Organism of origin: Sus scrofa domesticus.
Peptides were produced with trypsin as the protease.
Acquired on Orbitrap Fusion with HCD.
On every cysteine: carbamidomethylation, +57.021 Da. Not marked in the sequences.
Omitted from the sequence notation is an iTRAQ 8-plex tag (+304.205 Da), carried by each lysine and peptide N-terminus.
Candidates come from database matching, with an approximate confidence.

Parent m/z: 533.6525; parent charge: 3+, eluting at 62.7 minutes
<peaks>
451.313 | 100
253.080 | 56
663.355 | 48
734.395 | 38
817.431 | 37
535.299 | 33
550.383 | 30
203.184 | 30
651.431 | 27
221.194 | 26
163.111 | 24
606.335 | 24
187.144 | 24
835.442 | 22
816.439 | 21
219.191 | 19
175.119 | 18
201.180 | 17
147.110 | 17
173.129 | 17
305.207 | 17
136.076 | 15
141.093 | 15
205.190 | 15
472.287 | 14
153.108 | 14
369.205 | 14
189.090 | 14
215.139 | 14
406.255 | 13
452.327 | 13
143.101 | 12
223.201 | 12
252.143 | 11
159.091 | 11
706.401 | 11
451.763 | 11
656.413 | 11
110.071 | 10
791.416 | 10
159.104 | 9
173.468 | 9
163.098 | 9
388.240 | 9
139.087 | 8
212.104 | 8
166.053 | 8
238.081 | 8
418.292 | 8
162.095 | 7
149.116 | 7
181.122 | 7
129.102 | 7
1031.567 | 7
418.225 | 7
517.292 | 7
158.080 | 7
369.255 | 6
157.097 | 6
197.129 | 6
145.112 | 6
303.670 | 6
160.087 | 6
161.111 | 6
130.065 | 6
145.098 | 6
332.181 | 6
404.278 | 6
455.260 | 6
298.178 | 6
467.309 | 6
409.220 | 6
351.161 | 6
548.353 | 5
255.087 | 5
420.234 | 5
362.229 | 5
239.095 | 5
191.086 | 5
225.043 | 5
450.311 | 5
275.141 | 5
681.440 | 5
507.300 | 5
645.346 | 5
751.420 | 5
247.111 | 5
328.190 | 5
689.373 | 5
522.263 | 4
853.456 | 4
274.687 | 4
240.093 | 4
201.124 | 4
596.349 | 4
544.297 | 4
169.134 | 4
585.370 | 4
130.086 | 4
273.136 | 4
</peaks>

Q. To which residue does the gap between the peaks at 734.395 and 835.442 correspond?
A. gap=101.047; residue=threonine (T); residue mass=101.048

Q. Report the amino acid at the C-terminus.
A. Lysine, K.

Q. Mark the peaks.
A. 451.313: y1 +K; 550.383: y2 +V; 651.431: y3 +T; 406.255: b1 +T; 535.299: b2 +E; 606.335: b3 +A; 663.355: b4 +G; 734.395: b5 +A; 835.442: b6 +T; 517.292: b2-H2O; 645.346: b4-H2O; 817.431: b6-H2O; 1031.567: b8-H2O; 507.300: a2; 706.401: a5

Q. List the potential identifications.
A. TEAGATLTVK
Estimated probability: 0.99